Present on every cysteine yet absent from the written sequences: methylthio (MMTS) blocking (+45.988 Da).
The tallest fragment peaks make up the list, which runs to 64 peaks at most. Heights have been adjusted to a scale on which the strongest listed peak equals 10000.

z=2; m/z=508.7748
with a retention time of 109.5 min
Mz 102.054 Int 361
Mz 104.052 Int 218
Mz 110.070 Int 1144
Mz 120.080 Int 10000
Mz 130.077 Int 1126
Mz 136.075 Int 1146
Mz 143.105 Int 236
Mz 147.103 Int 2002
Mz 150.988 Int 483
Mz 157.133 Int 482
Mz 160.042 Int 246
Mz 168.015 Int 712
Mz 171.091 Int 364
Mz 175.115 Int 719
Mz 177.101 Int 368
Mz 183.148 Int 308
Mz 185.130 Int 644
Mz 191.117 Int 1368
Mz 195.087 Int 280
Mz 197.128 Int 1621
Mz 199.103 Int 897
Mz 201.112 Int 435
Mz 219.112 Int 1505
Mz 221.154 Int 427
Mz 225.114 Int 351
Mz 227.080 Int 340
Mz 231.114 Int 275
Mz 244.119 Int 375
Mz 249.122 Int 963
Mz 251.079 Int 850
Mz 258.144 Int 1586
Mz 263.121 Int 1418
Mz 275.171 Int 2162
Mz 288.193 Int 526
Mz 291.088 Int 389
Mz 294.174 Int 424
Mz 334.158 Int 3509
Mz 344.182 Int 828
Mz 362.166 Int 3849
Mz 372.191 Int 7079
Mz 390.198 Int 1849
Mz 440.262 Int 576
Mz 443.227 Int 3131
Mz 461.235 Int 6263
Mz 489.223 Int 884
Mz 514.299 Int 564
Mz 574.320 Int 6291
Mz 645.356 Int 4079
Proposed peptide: [Gln->pyro-Glu]-QIFALADQK (50%); or [Gln->pyro-Glu]-QLFALADQK (50%)
The I/L forms fit the peaks equally well.
Precursor neutral mass: 1015.535 Da
Interpreted peaks (first sequence):
Mz 102.054 Int 361 = ?
Mz 104.052 Int 218 = ?
Mz 110.070 Int 1144 = ?
Mz 120.080 Int 10000 = immonium F
Mz 130.077 Int 1126 = ?
Mz 136.075 Int 1146 = ?
Mz 143.105 Int 236 = ?
Mz 147.103 Int 2002 = ?
Mz 150.988 Int 483 = ?
Mz 157.133 Int 482 = ?
Mz 160.042 Int 246 = ?
Mz 168.015 Int 712 = ?
Mz 171.091 Int 364 = ?
Mz 175.115 Int 719 = ?
Mz 177.101 Int 368 = ?
Mz 183.148 Int 308 = ?
Mz 185.130 Int 644 = ?
Mz 191.117 Int 1368 = int. FA-CO
Mz 195.087 Int 280 = ?
Mz 197.128 Int 1621 = a2
Mz 199.103 Int 897 = ?
Mz 201.112 Int 435 = ?
Mz 219.112 Int 1505 = int. FA
Mz 221.154 Int 427 = ?
Mz 225.114 Int 351 = ?
Mz 227.080 Int 340 = ?
Mz 231.114 Int 275 = ?
Mz 244.119 Int 375 = ?
Mz 249.122 Int 963 = ?
Mz 251.079 Int 850 = ?
Mz 258.144 Int 1586 = y2-NH3
Mz 263.121 Int 1418 = ?
Mz 275.171 Int 2162 = y2
Mz 288.193 Int 526 = ?
Mz 291.088 Int 389 = ?
Mz 294.174 Int 424 = ?
Mz 334.158 Int 3509 = ?
Mz 344.182 Int 828 = ?
Mz 362.166 Int 3849 = ?
Mz 372.191 Int 7079 = b3
Mz 390.198 Int 1849 = y3
Mz 440.262 Int 576 = ?
Mz 443.227 Int 3131 = b4
Mz 461.235 Int 6263 = y4
Mz 489.223 Int 884 = ?
Mz 514.299 Int 564 = ?
Mz 574.320 Int 6291 = y5
Mz 645.356 Int 4079 = y6

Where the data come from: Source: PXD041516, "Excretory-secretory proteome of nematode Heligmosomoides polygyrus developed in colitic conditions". Organism of origin: Heligmosomoides polygyrus bakeri. L4 larvae collected 6 days post infection, cultured in vitro by sex; excretory-secretory proteins trypsin digested; LC-MS/MS on LTQ Orbitrap Elite (HCD); Mascot search against NCBInr Nematoda. Conditions of this sample: material: excretory-secretory products; time: L4 stage (6 days post infection). For digestion, trypsin was used. Instrument = LTQ Orbitrap Elite.